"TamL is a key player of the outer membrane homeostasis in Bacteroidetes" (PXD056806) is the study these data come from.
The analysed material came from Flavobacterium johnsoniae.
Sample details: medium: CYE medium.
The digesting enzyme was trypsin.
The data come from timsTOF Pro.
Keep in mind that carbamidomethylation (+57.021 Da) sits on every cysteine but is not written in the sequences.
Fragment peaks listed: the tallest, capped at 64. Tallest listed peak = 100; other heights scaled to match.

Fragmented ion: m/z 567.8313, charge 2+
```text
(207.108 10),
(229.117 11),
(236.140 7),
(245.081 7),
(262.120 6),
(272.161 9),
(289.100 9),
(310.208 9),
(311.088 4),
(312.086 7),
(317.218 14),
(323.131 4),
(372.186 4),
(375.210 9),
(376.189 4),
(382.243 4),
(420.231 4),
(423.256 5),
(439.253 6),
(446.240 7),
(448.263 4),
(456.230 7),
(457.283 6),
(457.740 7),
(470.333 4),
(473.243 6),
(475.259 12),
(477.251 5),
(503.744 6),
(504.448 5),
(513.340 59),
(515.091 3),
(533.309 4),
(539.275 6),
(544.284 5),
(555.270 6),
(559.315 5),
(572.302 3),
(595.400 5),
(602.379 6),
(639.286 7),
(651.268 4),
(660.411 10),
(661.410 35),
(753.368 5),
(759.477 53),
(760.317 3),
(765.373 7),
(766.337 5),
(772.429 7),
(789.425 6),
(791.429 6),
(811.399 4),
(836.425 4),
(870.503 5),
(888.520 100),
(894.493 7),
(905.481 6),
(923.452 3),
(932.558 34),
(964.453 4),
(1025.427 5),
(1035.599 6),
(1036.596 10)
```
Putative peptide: VFEVFPVLGK (confidence 0.99)
Mods: none | Chemical formula: C57H87N11O13 | Theoretical neutral mass: 1133.6485 Da | Bond coverage: 6 of 9 | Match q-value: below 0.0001 | Source protein: 2TM domain-containing protein (SAMN05444388_102484, A0A1M5JE71) | Residues: 74-83 | Protein's organism: Flavobacterium johnsoniae
Annotated peaks: int EV = 229.117, y3 = 317.218, b3 = 376.189, int FPVL = 457.283, int EVFP = 473.243, b4 = 475.259, y5 = 513.340, parent-NH3^2 = 559.315, y6 = 660.411, y7 = 759.477, y8-H2O = 870.503, y8 = 888.520, y9 = 1035.599